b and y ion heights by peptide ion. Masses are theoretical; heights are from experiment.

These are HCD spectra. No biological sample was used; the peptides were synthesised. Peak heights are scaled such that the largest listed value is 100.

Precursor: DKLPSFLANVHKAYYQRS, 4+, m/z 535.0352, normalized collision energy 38
106.050 54 y(1)
244.129 26 b(2)
357.213 43 b(3)
390.210 16 y(3)
526.767 51 y(8)++
541.298 26 b(5)
553.273 30 y(4)
576.301 22 y(9)++
594.309 12 y(15)+++
633.323 31 y(10)++
668.841 87 y(11)++
688.366 57 b(6)
716.336 35 y(5)
725.383 48 y(12)++
787.373 100 y(6)
842.434 25 y(14)++
915.468 68 y(7)
1052.527 25 y(8)

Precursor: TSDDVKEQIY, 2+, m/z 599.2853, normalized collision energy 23
182.081 100 y(1)
189.087 49 b(2)
295.165 32 y(2)
304.114 9 b(3)
419.141 18 b(4)
423.224 2 y(3)
452.206 50 b(8)++
505.245 1 y(8)++
508.748 45 b(9)++
518.209 34 b(5)
548.761 4 y(9)++
552.266 2 y(4)
646.304 3 b(6)
680.361 29 y(5)
775.347 6 b(7)
779.430 12 y(6)
894.457 14 y(7)
903.405 94 b(8)
1009.484 48 y(8)
1016.490 71 b(9)
1096.516 7 y(9)

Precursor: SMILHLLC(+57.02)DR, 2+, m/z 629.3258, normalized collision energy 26
175.119 27 y(1)
219.080 40 b(2)
332.164 62 b(3)
407.205 67 y(6)++
445.248 5 b(4)
450.177 16 y(3)
463.747 51 y(7)++
520.289 59 y(8)++
542.270 3 b(9)++
563.261 47 y(4)
582.307 30 b(5)
585.810 5 y(9)++
676.345 66 y(5)
695.391 29 b(6)
808.475 6 b(7)
813.404 100 y(6)
926.488 60 y(7)
1039.572 19 y(8)
1083.533 15 b(9)

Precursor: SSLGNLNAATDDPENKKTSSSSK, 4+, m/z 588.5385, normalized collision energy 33
147.113 10 y(1)
175.071 24 b(2)
234.145 5 y(2)
288.155 2 b(3)
345.177 3 b(4)
362.695 2 y(7)++
398.210 4 y(11)+++
459.220 7 b(5)
474.895 2 y(13)+++
483.764 6 y(9)++
495.241 9 y(5)
508.578 12 y(14)+++
532.257 32 y(15)+++
548.286 2 y(10)++
572.304 7 b(6)
593.950 3 y(17)+++
596.289 11 y(6)
596.812 100 y(11)++
631.645 3 y(18)+++
654.326 31 y(12)++
677.659 4 b(20)+++
686.347 8 b(7)
688.666 4 y(20)+++
711.839 31 y(13)++
724.384 10 y(7)
726.361 4 y(21)+++
755.372 2 y(22)+++
757.384 8 b(8)
762.363 97 y(14)++
797.881 61 y(15)++
833.400 47 y(16)++
890.421 25 y(17)++
946.963 6 y(18)++
966.521 4 y(9)
1032.496 4 y(20)++
1192.617 9 y(11)

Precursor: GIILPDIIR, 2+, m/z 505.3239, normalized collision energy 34
171.113 19 b(2)
175.119 13 y(1)
284.197 33 b(3)
307.187 22 y(5)++
397.281 2 b(4)
401.287 17 y(3)
516.314 7 y(4)
613.367 100 y(5)
726.451 33 y(6)
839.535 26 y(7)

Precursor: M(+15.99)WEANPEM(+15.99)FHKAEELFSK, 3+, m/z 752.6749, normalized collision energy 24
147.113 1 y(1)
234.145 1 y(2)
334.122 5 b(2)
381.213 1 y(3)
463.165 3 b(3)
494.297 1 y(4)
534.202 1 b(4)
618.325 1 y(10)++
648.245 1 b(5)
691.842 1 y(11)++
752.383 100 y(6)
804.890 8 y(13)++
823.420 1 y(7)
861.911 5 y(14)++
881.864 1 b(14)++
897.430 10 y(15)++
951.515 1 y(8)
961.951 10 y(16)++
1054.991 2 y(17)++
1088.573 1 y(9)

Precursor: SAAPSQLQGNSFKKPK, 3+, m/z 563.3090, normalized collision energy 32
147.113 9 y(1)
159.076 71 b(2)
230.114 19 b(3)
244.166 27 y(2)
367.732 1 y(6)++
372.261 7 y(3)
453.264 3 y(8)++
500.355 3 y(4)
517.293 6 y(9)++
573.835 14 y(10)++
637.864 12 y(11)++
647.424 2 y(5)
681.380 39 y(12)++
729.907 100 y(13)++
734.456 2 y(6)
765.425 34 y(14)++
800.944 2 y(15)++
905.520 11 y(8)
1033.579 7 y(9)
1146.663 5 y(10)